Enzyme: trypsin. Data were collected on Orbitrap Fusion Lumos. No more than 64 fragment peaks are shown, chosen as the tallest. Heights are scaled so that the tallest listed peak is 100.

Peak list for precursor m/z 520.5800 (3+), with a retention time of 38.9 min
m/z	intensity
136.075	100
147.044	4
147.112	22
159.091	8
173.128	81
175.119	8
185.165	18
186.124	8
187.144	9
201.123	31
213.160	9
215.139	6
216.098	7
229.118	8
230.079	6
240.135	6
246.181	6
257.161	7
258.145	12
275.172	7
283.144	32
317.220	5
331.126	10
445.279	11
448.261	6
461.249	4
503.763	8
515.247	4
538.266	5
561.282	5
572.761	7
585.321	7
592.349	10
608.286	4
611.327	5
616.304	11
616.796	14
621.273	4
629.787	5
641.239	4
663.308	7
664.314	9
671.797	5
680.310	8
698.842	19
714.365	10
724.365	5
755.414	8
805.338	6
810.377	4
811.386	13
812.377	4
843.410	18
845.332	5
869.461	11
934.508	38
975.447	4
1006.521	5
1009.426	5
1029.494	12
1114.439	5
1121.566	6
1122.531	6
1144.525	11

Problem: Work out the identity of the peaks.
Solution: 147.112 -> y1 +K | 246.181 -> y2 +V | 317.220 -> y3 +A | 448.261 -> y4 +M | 585.321 -> y5 +H | 714.365 -> y6 +E | 843.410 -> y7 +E | 1029.494 -> y8 +W | 515.247 -> y8^2 | 1144.525 -> y9 +D | 572.761 -> y9^2 | 629.787 -> y10^2 +N | 680.310 -> y11^2 +T | 201.123 -> b2 +SL | 621.273 -> y10-17^2 | 671.797 -> y11-17^2 | 173.128 -> a2 | 331.126 -> int. TND | 159.091 -> imm W

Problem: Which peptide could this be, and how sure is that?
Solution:
1) SLTNDWEEHMAVK 90%

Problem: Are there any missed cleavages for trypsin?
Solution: It has none.

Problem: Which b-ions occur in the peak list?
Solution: b2.

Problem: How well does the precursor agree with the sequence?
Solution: Theory gives m/z 520.5768; the error is then +6.1 ppm.

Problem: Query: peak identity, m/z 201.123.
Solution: The annotation at m/z 201.123 is b2, which stands for the first 2 residues (SL), charge 1+.